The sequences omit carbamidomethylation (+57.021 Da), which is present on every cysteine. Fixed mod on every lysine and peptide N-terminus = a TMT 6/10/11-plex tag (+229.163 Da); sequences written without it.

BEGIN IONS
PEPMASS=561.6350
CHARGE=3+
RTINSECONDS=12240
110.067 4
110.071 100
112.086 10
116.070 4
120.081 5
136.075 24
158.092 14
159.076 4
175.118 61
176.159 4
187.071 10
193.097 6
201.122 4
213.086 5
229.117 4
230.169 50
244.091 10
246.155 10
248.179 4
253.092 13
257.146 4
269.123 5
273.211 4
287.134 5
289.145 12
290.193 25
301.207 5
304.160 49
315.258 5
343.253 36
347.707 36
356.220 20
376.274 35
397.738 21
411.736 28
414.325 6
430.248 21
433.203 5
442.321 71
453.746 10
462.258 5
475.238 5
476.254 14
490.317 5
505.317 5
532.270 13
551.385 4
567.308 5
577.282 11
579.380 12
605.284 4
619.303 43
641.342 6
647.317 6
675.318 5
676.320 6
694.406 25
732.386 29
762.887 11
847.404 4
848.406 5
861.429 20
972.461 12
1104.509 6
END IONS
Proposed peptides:
1) LVHDQELSVEER (prob. 0.99)
Molecular formula: C69[13C]4H120N19[15N]O25
Mass error: -0.4 ppm
Matched intensity: 71%
Bond coverage: 11 of 11
Assignments:
175.118,y1
304.160,y2
433.203,y3
532.270,y4
619.303,y5
732.386,y6
861.429,y7
1104.509,y9
343.253,b1
442.321,b2
579.380,b3
290.193,b3++
694.406,b4
347.707,b4++
411.736,b5++
476.254,b6++
158.092,y1-NH3
287.134,y2-NH3
972.461,y8-NH3
567.308,b8-H2O++
315.258,a1
414.325,a2
551.385,a3
201.122,int. LS
229.117,int. VE
244.091,int. DQ
253.092,int. HD
110.071,imm. H
112.086,imm. R-NH3
230.169,cleaved tag

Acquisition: Origin (species): Chlamydomonas reinhardtii. The digest was prepared with trypsin. The experiment used HCD for fragmentation.